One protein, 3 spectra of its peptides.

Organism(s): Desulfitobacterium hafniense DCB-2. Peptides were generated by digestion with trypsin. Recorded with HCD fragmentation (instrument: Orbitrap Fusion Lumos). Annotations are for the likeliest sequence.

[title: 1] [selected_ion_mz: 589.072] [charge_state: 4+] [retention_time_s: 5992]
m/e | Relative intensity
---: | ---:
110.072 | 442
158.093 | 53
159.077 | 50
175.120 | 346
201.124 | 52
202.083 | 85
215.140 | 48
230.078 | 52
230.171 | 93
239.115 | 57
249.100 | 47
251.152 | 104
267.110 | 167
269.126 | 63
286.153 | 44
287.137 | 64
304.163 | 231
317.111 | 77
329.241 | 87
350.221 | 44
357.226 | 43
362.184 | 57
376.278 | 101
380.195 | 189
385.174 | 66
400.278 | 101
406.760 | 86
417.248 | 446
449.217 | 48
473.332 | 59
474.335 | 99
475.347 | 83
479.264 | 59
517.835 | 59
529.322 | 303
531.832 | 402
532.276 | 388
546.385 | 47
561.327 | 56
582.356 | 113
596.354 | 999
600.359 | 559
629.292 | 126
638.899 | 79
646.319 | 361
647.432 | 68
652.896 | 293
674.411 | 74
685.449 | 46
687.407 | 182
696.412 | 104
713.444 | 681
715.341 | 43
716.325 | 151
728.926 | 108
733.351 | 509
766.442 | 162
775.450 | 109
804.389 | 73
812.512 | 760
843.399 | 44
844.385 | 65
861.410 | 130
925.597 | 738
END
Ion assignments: 110.072 (H immonium); 158.093 (y(1)-NH3+); 159.077 (internal-TG); 175.120 (y(1)+); 201.124 (internal-IS); 202.083 (internal-SN); 230.078 (internal-ND); 230.171 (cleaved tag); 239.115 (internal-HE-CO); 249.100 (internal-HE-H2O); 251.152 (internal-LH); 267.110 (internal-HE); 286.153 (y(2)-H2O+); 287.137 (y(2)-NH3+); 304.163 (y(2)+); 317.111 (internal-SND); 329.241 (b(1)+); 350.221 (internal-VLH); 362.184 (internal-LHE-H2O); 380.195 (internal-LHE); 400.278 (b(2)+); 417.248 (y(3)+); 479.264 (internal-VLHE); 529.322 (b(3)+); 531.832 (b(8)++); 532.276 (y(4)+); 596.354 (b(9)++); 600.359 (b(4)+); 629.292 (y(5)-NH3+); 646.319 (y(5)+); 652.896 (b(10)++); 685.449 (a(5)+); 687.407 (b(11)-H2O++); 696.412 (b(11)++); 713.444 (b(5)+); 715.341 (y(6)-H2O+); 716.325 (y(6)-NH3+); 733.351 (y(6)+); 766.442 (b(13)-H2O++); 775.450 (b(13)++); 804.389 (y(7)+); 812.512 (b(6)+); 843.399 (y(8)-H2O+); 844.385 (y(8)-NH3+); 861.410 (y(8)+); 925.597 (b(7)+)
Top candidate: (+229.16)-VAEALVLHEISTGASNDLER
Chance of being right: 0.99

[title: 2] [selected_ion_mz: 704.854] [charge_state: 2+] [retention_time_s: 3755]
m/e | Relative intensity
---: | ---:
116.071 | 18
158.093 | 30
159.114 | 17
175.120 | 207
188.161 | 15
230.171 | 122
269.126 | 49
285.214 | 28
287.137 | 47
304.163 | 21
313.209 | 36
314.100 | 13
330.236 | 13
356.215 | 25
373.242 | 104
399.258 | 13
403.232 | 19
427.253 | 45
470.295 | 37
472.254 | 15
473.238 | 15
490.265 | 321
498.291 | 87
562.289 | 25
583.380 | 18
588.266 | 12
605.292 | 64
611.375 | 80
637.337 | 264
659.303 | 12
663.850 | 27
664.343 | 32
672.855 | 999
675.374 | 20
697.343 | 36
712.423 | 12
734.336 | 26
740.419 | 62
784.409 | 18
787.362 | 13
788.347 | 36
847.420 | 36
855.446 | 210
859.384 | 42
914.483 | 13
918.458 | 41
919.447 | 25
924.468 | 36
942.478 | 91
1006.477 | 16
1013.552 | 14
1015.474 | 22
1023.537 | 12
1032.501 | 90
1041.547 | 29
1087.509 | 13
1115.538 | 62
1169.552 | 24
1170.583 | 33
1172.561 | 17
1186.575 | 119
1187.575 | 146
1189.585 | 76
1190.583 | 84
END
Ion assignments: 158.093 (y(1)-NH3+); 175.120 (y(1)+); 230.171 (cleaved tag); 287.137 (y(2)-NH3+); 304.163 (y(2)+); 403.232 (y(3)+); 427.253 (b(2)-CH4SO+); 472.254 (y(4)-H2O+); 473.238 (b(2)-H2O+); 490.265 (y(4)+); 498.291 (b(3)-CH4SO+); 562.289 (b(3)+); 588.266 (y(5)-NH3+); 605.292 (y(5)+); 611.375 (b(4)-CH4SO+); 672.855 (prec-CH4SO++); 675.374 (b(4)+); 734.336 (y(6)+); 740.419 (b(5)-CH4SO+); 847.420 (y(7)+); 855.446 (b(6)-CH4SO+); 918.458 (y(8)+); 919.447 (b(6)+); 942.478 (b(7)-CH4SO+); 1006.477 (b(7)+); 1015.474 (y(9)-NH3+); 1032.501 (y(9)+); 1041.547 (b(8)-CH4SO+); 1170.583 (b(9)-CH4SO+)
Top candidate: (+229.16)-M(+15.99)NALEDSVER
Chance of being right: 0.99

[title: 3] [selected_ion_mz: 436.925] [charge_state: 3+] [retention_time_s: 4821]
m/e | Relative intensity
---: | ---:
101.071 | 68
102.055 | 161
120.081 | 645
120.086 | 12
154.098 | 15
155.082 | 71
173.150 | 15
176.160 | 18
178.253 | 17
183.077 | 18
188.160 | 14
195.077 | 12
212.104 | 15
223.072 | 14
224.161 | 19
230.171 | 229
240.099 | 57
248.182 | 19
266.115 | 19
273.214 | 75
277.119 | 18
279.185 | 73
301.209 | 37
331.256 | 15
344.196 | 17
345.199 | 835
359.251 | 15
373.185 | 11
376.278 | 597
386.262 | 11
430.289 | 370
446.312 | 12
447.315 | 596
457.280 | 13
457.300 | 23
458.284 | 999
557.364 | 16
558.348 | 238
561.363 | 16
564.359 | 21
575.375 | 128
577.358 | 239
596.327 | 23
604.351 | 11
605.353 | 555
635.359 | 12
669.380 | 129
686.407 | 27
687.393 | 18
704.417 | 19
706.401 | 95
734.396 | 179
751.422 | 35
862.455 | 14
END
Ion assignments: 101.071 (Q immonium); 102.055 (E immonium); 120.081 (F immonium); 224.161 (y(2)++); 230.171 (cleaved tag); 277.119 (internal-FE); 344.196 (y(4)-NH3++); 345.199 (b(1)+); 359.251 (y(1)-NH3+); 376.278 (y(1)+); 430.289 (a(2)+); 447.315 (y(2)+); 458.284 (b(2)+); 557.364 (y(3)-H2O+); 558.348 (y(3)-NH3+); 575.375 (y(3)+); 577.358 (a(3)+); 605.353 (b(3)+); 686.407 (y(4)-H2O+); 687.393 (y(4)-NH3+); 704.417 (y(4)+); 706.401 (a(4)+); 734.396 (b(4)+); 862.455 (b(5)+)
Top candidate: (+229.16)-DLFEQAK(+229.16)
Chance of being right: 0.99

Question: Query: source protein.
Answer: ATP-dependent zinc metalloprotease FtsH (ftsH, B8FZD0).

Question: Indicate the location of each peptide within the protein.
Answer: DLFEQAK (240-246), MNALEDSVER (387-396), VAEALVLHEISTGASNDLER (479-498).

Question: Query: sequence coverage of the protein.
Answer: Coverage 6% (37/657 residues).